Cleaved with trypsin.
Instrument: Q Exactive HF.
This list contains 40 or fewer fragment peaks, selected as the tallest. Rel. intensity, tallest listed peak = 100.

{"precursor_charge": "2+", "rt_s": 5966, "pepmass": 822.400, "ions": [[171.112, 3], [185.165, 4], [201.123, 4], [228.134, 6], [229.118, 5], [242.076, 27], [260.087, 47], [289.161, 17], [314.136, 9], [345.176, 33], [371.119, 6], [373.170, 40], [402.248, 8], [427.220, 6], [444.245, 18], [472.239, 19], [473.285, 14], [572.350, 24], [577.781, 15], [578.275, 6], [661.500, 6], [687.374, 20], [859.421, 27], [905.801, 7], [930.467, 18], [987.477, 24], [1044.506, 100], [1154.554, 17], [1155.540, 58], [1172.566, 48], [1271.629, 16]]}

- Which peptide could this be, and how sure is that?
  GSDLVQGGAGDDVALGGR
ID confidence: high
Lower-ranked matches: none found

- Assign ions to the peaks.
  171.112 = internal VA, 201.123 = internal DL-CO, 228.134 = internal VQ, 229.118 = internal DL, 242.076 = b3-H2O, 260.087 = b3, 289.161 = y3, 345.176 = a4, 373.170 = b4, 402.248 = y4, 444.245 = a5, 472.239 = b5, 473.285 = y5, 572.350 = y6, 577.781 = y13-H2O++, 578.275 = y13-NH3++, 687.374 = y7, 859.421 = y9, 930.467 = y10, 987.477 = y11, 1044.506 = y12, 1154.554 = y13-H2O, 1155.540 = y13-NH3, 1172.566 = y13, 1271.629 = y14